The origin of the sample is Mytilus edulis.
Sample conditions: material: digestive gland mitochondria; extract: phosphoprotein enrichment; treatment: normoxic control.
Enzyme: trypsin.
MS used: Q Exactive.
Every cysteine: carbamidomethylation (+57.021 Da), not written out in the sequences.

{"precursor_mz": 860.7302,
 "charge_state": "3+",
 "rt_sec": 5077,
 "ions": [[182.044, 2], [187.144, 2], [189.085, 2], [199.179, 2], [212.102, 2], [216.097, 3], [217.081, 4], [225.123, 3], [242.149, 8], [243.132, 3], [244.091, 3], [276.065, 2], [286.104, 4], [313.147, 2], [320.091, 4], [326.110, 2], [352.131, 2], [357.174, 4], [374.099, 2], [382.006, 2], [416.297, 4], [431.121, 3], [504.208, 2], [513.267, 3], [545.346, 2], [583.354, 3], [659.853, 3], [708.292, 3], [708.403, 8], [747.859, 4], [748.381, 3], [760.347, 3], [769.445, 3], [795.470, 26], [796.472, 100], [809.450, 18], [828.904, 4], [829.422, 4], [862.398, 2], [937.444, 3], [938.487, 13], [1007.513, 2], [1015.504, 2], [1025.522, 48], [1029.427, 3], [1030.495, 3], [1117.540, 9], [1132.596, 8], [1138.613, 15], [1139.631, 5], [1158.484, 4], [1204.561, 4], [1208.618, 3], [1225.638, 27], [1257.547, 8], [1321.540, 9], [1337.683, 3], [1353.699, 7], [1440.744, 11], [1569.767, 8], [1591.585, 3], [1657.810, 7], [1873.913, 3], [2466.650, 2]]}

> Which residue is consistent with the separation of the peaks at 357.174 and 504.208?
Observed difference: 147.034. Matching residue: methionine (M) with oxidation. Residue mass: 147.035.

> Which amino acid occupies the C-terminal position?
R, that is, arginine.

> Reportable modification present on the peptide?
Yes. Present: oxidation on M4.

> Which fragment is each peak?
y3 (416.297) | y4 (545.346) | y5 (708.403) | y6 (809.450) | y7 (938.487) | y8 (1025.522) | y8(2+) (513.267) | y9 (1138.613) | y10 (1225.638) | y11 (1353.699) | y12 (1440.744) | y13 (1569.767) | y14(2+) (828.904) | b2 (242.149) | b3 (357.174) | b4 (504.208) | b6 (708.292) | y8-H2O (1007.513) | y10-NH3 (1208.618) | b2-NH3 (225.123) | SE-CO internal (189.085) | SQ internal (216.097) | SE internal (217.081) | EL internal (243.132) | QD internal (244.091) | DM[+15.9949]G internal (320.091) | M[+15.9949]GF internal (352.131)

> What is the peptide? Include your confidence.
LQDM[+15.9949]GFSESESQSLSETYELKR - 99%